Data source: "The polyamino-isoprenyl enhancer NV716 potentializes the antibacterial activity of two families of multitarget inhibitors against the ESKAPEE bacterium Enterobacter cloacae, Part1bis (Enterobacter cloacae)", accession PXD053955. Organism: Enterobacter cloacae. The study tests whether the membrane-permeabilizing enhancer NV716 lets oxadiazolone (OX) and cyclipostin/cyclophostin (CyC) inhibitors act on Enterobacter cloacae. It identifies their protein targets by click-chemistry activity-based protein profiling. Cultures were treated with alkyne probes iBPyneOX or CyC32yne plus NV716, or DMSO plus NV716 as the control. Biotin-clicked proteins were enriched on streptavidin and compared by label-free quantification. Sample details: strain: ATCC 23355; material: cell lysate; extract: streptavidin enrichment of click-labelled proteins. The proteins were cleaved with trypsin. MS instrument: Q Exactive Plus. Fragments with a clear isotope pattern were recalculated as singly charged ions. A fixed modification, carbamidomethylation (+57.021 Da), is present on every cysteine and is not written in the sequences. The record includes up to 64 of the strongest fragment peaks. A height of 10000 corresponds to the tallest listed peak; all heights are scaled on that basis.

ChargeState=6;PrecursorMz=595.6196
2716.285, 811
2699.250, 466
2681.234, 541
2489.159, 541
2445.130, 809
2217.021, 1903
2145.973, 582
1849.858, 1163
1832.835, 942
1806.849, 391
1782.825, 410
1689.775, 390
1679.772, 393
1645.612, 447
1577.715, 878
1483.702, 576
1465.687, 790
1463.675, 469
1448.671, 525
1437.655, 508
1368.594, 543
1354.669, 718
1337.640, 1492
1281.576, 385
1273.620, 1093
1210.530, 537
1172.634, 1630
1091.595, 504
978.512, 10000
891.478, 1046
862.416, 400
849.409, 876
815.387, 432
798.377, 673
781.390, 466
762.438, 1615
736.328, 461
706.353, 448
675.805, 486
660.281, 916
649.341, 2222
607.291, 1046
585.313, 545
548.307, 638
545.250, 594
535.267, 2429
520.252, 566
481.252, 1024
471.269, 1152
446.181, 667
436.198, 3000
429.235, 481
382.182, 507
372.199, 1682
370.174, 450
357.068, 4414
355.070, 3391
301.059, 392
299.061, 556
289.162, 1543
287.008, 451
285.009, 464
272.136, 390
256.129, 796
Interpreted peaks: 272.136 (y2-NH3); 289.162 (y2); 372.199 (y3-CH4SO); 436.198 (y3); 471.269 (y4-CH4SO); 535.267 (y4); 585.313 (y5-CH4SO); 862.416 (y7); 1337.640 (y12-NH3); 1354.669 (y12); 1465.687 (y13-H2O); 1483.702 (y13)
Matches:
1. K(succ)TNLAGLMDGYFHHEASIEGGQHLNVNVM(ox)NR | 0.35